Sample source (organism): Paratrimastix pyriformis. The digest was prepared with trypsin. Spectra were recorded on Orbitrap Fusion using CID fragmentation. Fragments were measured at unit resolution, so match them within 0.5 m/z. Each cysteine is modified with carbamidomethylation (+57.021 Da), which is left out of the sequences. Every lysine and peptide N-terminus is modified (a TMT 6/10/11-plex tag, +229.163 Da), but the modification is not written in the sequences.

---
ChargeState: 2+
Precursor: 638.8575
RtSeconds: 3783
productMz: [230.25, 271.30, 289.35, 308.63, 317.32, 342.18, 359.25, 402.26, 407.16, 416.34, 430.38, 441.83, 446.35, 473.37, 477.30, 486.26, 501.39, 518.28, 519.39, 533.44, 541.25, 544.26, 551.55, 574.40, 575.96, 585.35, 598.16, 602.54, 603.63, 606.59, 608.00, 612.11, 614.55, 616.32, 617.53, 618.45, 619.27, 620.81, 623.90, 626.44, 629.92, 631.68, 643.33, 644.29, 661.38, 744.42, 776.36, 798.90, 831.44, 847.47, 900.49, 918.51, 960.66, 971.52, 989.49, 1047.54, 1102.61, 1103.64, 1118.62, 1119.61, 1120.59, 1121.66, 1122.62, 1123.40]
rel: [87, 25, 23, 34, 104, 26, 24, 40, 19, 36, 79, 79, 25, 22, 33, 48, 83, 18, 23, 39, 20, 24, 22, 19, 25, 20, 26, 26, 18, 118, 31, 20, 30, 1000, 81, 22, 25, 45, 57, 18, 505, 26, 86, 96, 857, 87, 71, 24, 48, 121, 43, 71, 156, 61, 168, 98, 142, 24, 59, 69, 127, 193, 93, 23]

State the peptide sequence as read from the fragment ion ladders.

With a charge of 2+, the precursor at m/z 638.8575 amounts to 1275.700 Da as a neutral molecule.

Stepping through the y ions from the C-terminus, beginning from water plus a proton (19.018):
y? 359.25: +340.23 = residues not identified by this step
y? 446.35: +87.10 = S
y? 533.44: +87.09 = S
y? 661.38: +127.94 = Q
y? 776.36: +114.98 = D
y? 847.47: +71.11 = A
y? 960.66: +113.19 = L/I
From the final y ion to the full peptide (MH+): 316.05 = S with the terminal +229.16

Reading from the N-terminal end, the b series starts at a proton (1.007):
b1 317.32: +316.31 = S with the terminal +229.16
b2 430.38: +113.06 = L/I
b3 501.39: +71.01 = A
b4 616.32: +114.93 = D
b5 744.42: +128.10 = Q
b6 831.44: +87.02 = S
b7 918.51: +87.07 = S
b8 989.49: +70.98 = A
b9 1102.61: +113.12 = L/I
Going from the last b ion to the whole peptide (MH+ minus water): 156.09 = R

The matched peptide is SLADQSSALR, calculated mass 1275.699 Da. The ladders do not distinguish L from I.

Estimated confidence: 99%
Ion assignments: 359.25 y3, 446.35 y4, 533.44 y5, 661.38 y6, 776.36 y7, 847.47 y8, 960.66 y9, 317.32 b1, 430.38 b2, 501.39 b3, 616.32 b4, 744.42 b5, 831.44 b6, 918.51 b7, 989.49 b8, 1102.61 b9, 271.30 y2-NH3, 342.18 y3-NH3, 643.33 y6-H2O, 644.29 y6-NH3, 900.49 b7-H2O, 971.52 b8-H2O, 289.35 a1, 402.26 a2, 473.37 a3, 629.92 prec-H2O²⁺, 1103.64 b9 M+1